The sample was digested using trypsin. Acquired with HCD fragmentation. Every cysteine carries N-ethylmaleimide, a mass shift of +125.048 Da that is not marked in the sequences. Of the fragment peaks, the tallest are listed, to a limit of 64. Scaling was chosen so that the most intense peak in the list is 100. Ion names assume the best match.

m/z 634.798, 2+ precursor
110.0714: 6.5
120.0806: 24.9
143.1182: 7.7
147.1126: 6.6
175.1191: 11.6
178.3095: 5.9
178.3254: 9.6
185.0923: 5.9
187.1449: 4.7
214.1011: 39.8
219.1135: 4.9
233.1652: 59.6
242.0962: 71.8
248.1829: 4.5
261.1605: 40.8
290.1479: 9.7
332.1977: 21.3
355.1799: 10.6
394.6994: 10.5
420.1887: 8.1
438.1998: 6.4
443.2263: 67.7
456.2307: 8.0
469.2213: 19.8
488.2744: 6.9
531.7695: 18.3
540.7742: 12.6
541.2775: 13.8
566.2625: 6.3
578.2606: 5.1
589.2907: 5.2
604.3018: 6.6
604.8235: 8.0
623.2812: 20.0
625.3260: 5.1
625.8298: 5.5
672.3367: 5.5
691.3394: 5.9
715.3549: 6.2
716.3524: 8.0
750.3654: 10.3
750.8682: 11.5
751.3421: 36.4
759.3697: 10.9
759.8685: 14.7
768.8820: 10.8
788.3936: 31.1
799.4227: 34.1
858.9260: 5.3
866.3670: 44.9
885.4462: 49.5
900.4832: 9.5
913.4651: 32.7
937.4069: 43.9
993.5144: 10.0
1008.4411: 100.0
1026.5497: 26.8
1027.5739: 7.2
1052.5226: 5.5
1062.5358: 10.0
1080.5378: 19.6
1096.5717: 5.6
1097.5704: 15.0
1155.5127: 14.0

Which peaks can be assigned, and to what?
  1008.4411 y10
  233.1652 a2
  866.3670 y8
  937.4069 y9
  261.1605 b2
  751.3421 y7
  120.0806 imm. F
  332.1977 b3
  623.2812 y5
  1155.5127 y11
  175.1191 y1
  290.1479 y2
  566.2625 y4
  578.2606 y11^2

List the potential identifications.
LFAADGAGFEDR (firm, 99%)

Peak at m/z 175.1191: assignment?
The peak at m/z 175.1191 is y1: the last residue (R), charge 1+.

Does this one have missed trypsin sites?
Count: 0.